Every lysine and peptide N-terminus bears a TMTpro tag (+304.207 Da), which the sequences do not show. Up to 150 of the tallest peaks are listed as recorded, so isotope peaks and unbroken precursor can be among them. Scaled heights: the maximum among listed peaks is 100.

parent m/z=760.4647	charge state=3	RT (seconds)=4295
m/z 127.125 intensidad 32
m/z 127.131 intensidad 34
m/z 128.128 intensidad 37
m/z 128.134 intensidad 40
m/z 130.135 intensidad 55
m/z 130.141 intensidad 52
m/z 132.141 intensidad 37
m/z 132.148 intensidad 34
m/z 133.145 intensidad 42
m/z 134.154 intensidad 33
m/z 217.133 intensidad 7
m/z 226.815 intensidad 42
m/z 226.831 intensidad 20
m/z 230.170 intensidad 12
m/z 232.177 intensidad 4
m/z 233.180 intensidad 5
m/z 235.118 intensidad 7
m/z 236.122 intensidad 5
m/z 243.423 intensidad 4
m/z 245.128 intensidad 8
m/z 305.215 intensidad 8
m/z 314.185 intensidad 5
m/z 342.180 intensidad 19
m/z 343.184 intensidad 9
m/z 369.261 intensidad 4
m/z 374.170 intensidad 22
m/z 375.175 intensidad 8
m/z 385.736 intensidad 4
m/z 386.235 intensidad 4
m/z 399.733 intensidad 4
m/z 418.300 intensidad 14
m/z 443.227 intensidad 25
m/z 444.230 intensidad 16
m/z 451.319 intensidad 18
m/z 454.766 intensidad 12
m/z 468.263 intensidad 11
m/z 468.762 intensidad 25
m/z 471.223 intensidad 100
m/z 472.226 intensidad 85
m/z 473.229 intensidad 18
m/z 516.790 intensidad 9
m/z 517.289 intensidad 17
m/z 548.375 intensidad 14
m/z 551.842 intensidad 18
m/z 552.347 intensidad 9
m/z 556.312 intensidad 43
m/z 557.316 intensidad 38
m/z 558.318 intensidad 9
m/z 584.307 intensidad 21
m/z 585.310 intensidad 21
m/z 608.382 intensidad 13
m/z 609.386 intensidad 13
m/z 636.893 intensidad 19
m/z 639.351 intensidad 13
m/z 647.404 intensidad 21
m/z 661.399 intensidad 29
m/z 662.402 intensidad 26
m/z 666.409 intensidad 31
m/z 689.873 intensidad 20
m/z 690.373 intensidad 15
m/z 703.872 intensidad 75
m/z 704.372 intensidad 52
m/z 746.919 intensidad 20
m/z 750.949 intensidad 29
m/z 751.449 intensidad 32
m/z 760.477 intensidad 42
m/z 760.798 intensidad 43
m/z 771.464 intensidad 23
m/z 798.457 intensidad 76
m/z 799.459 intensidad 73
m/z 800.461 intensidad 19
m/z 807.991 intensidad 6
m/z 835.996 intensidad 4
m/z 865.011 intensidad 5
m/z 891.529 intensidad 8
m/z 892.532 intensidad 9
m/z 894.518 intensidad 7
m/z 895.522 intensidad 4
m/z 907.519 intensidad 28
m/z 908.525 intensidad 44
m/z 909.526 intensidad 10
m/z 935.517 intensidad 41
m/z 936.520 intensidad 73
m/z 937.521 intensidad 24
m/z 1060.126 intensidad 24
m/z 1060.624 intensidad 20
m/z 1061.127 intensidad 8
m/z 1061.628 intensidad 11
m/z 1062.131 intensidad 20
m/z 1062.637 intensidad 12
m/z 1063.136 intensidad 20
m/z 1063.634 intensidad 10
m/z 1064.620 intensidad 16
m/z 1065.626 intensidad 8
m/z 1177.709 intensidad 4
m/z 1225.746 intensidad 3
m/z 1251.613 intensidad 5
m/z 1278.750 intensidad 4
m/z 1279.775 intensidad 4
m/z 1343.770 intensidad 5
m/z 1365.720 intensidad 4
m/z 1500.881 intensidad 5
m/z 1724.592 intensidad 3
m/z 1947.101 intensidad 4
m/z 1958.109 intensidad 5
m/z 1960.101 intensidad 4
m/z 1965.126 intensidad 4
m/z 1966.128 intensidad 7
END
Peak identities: 451.319 -> y1+ +K, 666.409 -> y4+ +GGT, 894.518 -> y6+ +DL, 1064.620 -> y8+ +GL, 1177.709 -> y9+ +I, 1278.750 -> y10+ +T, 369.261 -> b1++ +K, 551.842 -> b4++ +TYT, 608.382 -> b5++ +I, 636.893 -> b6++ +G, 1500.881 -> b8+ +LD, 750.949 -> b8++, 835.996 -> b10++ +LG, 305.215 -> intact tag, 127.125 -> tag reporter, 127.131 -> tag reporter, 128.128 -> tag reporter, 128.134 -> tag reporter, 130.135 -> tag reporter, 130.141 -> tag reporter, 132.141 -> tag reporter, 132.148 -> tag reporter, 133.145 -> tag reporter, 134.154 -> tag reporter, 552.347 -> b4++ iso1, 751.449 -> b8++ iso1, 895.522 -> y6+ iso1, 1065.626 -> y8+ iso1
Likeliest peptide: KTYTIGLDLGGTK, probable, 90%
PTMs: only the fixed ones
Chemical formula: C85[13C]21H178N18[15N]6O29
Calculated mass: 2278.3718 Da
Matched intensity: 28%
Backbone bonds with an ion: 10 of 12
Protein: Glucokinase (glk, Q6MNM4)
Taxon: Bdellovibrio bacteriovorus
Precursor neutral mass: 2278.372 Da
Order taken from the database: T2-Y3, G11-T12

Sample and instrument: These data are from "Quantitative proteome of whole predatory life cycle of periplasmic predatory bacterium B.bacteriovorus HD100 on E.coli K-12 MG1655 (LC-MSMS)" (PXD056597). Species of origin: Bdellovibrio bacteriovorus HD100. Recorded for this sample: strain: HD100 and K-12 MG1655; material: cell pellet; genotype: wild type; medium: Ca/HEPES buffer. The peptides come from proteins digested with trypsin. Mass spectrometer used: Orbitrap Fusion Lumos.